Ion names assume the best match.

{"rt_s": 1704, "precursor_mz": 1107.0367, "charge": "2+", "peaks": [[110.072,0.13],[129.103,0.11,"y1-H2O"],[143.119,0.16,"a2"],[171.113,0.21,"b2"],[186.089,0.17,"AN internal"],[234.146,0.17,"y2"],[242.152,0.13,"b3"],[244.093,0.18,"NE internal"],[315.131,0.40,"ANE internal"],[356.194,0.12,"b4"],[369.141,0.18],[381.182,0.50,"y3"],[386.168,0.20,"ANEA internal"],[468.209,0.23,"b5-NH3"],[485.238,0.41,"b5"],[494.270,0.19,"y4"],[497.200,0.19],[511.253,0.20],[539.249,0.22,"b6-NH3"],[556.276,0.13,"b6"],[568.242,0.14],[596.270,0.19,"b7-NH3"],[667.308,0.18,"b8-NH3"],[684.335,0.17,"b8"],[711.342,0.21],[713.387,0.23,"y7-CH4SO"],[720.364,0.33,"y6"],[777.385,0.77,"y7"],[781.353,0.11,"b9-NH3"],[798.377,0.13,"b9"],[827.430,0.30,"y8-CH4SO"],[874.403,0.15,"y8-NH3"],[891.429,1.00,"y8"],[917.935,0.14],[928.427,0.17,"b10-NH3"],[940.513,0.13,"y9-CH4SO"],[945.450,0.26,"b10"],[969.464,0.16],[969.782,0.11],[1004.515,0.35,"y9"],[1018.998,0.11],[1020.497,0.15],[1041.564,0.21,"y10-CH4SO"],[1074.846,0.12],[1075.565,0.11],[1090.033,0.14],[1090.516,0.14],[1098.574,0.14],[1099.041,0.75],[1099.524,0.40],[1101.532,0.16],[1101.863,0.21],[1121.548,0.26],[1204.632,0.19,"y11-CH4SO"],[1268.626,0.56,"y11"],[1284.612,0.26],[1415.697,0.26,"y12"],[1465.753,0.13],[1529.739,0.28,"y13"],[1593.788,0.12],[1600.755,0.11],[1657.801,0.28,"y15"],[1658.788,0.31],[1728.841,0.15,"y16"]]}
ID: AVANEAGANFYTINGPEIM(+15.99)SK
Conf.: low, 50%
Other contenders: AVANEAGANFYTINGPELM(+15.99)SK, low, 50%
I/L variants: identical fragment masses.
Precursor neutral mass: 2212.059 Da

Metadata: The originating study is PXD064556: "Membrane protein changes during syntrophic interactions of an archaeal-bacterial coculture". Species in the dataset: Nitratidesulfovibrio vulgaris str. Hildenborough and Methanococcus maripaludis S2. Recorded for this sample: material: whole cells; medium: CCMA medium, anaerobic, 37 °C; time: stationary phase. The protein sample was treated with trypsin for digestion. Tandem mass spectra were obtained on Orbitrap Exploris 480 by means of HCD fragmentation.